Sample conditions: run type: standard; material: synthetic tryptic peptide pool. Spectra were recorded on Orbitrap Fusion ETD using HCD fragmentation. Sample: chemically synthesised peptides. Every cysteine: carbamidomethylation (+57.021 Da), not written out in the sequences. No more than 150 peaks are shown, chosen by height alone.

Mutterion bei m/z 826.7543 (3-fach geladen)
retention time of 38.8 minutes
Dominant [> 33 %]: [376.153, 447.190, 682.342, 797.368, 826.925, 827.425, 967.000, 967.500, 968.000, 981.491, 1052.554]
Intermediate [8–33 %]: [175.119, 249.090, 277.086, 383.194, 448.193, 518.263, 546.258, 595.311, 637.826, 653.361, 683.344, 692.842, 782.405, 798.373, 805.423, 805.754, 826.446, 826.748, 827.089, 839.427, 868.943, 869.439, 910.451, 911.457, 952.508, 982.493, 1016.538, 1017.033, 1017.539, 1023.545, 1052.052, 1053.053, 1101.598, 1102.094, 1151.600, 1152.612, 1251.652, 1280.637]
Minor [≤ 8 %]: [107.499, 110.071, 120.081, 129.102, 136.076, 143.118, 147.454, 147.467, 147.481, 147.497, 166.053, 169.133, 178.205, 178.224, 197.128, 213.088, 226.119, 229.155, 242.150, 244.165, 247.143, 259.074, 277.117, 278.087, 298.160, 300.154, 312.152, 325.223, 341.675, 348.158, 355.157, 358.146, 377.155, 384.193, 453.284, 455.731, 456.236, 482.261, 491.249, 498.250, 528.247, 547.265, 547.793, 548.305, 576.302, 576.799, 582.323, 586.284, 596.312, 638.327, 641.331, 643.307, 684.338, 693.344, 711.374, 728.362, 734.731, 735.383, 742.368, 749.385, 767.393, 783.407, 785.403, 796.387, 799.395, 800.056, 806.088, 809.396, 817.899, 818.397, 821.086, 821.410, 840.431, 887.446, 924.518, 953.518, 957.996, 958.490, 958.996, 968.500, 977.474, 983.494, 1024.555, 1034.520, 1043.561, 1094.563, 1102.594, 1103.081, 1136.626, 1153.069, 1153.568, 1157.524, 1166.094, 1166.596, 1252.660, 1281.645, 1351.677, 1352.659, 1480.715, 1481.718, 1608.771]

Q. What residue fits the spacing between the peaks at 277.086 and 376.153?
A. Subtraction gives 99.067, which matches the residue mass of valine (V) (99.068).

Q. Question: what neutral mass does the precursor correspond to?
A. A neutral mass of 2477.241 Da follows from (m/z − 1.00728) × 3.

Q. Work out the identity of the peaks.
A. y1 = 175.119, y4 = 595.311, y4++ = 298.160, y5 = 682.342, y5++ = 341.675, y6 = 797.368, y7 = 910.451, y7++ = 455.731, y8 = 981.491, y8++ = 491.249, y9 = 1094.563, y9++ = 547.793, y10 = 1151.600, y10++ = 576.302, y11 = 1280.637, y12 = 1351.677, y13 = 1480.715, y14 = 1608.771, y15++ = 868.943, y17++ = 967.000, y18++ = 1016.538, y19++ = 1052.052, y20++ = 1101.598, y20+++ = 734.731, b2 = 277.086, b3 = 376.153, b4 = 447.190, b5 = 546.258, b6 = 643.307, b13++ = 692.842, b14++ = 749.385, y14-NH3++ = 796.387, y17-H2O++ = 957.996, b2-CH4SO = 213.088, b2-H2O = 259.074, b3-CH4SO = 312.152, b3-H2O = 358.146, b4-CH4SO = 383.194, b5-CH4SO = 482.261, b5-H2O = 528.247, a2 = 249.090, a3 = 348.158, a5 = 518.263, parent-CH4SO+++ = 805.423, parent-NH3+++ = 821.086, parent+++ = 826.748, int. VP-CO = 169.133, int. VP = 197.128, int. GLA = 242.150, int. EVA = 300.154, int. PVK = 325.223, int. PVKQ = 453.284, int. PVKQE = 582.323, int. PVKQEA = 653.361, immonium H = 110.071, b2 M+1 = 278.087, b3 M+1 = 377.155, b4-CH4SO M+1 = 384.193, b4 M+1 = 448.193, y7++ M+1 = 456.236, b5 M+1 = 547.265, y9++ M+1 = 548.305, y10++ M+1 = 576.799, y4 M+1 = 596.312, y5 M+1 = 683.344, y5 M+2 = 684.338, b13++ M+1 = 693.344, y6 M+1 = 798.373, parent-CH4SO+++ M+1 = 805.754, parent-CH4SO+++ M+2 = 806.088, parent-NH3+++ M+1 = 821.410, parent+++ M+1 = 827.089, y15++ M+1 = 869.439, y7 M+1 = 911.457, y17-H2O++ M+1 = 958.490, y17-H2O++ M+2 = 958.996, y17++ M+1 = 967.500, y17++ M+2 = 968.000, y17++ M+3 = 968.500, y8 M+1 = 982.493, y8 M+2 = 983.494, y18++ M+1 = 1017.033, y18++ M+2 = 1017.539, y19++ M+1 = 1052.554, y19++ M+2 = 1053.053, y20++ M+1 = 1102.094, y20++ M+2 = 1102.594, y20++ M+3 = 1103.081, y10 M+1 = 1152.612, y11 M+1 = 1281.645, y12 M+1 = 1352.659, y13 M+1 = 1481.718

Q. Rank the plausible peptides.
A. M[Oxidation]EVAVPVKQEAEGLALDSPWHR - high